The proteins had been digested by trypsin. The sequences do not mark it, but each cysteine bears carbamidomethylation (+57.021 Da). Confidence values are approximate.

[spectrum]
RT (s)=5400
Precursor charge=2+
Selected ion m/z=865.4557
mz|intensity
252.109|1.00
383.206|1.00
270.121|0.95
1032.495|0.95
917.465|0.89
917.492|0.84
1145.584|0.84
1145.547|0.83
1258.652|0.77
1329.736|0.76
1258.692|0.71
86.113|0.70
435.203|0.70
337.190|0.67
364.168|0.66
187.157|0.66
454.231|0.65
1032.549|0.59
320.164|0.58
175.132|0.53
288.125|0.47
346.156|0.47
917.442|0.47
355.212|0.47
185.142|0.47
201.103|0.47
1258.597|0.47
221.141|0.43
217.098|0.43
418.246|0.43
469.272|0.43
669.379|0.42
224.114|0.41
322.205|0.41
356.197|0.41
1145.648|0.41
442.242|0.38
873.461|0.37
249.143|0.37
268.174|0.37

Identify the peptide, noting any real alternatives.
1. EGTLALIDTFAYLFR, probability 0.99

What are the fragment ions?
b3 (288.125) | internal TFA (320.164) | b4-H2O (383.206) | y3-NH3 (418.246) | b5-H2O (454.231) | y5 (669.379) | y7 (917.492) | y8 (1032.495) | y9 (1145.584) | y10 (1258.692) | y11 (1329.736)

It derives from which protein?
DNA polymerase I (polA, P56105, Helicobacter pylori), residues 8 to 22.

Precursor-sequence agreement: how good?
Expected m/z 865.4616; deviation -6.8 ppm.